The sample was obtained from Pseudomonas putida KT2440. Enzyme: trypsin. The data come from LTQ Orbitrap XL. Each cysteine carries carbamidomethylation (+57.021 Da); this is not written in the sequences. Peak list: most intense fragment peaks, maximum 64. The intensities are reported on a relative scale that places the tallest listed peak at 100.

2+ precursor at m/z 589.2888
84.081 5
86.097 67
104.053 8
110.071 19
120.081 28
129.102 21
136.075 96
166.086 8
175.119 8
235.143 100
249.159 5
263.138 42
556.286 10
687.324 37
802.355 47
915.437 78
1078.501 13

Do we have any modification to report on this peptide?
Nope.

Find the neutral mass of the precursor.
Computed: 1176.563 Da. Method: (m/z − 1.00728) × 2.

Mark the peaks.
- y1, 175.119
- y4, 556.286
- y5, 687.324
- y6, 802.355
- y7, 915.437
- y8, 1078.501
- b2, 263.138
- a2, 235.143
- L/I immonium, 86.097
- M immonium, 104.053
- F immonium, 120.081
- Y immonium, 136.075

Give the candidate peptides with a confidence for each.
VYLDMSFFR, 0.99

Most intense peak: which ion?
The signal at m/z 235.143 is annotated a2: the first 2 residues (VY), charge 1+, minus CO.

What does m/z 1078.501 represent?
m/z 1078.501 is due to y8, that is, the last 8 residues (YLDMSFFR), charge 1+.

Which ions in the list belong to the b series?
b2.

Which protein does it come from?
Zinc metalloprotease (ypfJ, Q88E11), residues 165 to 173.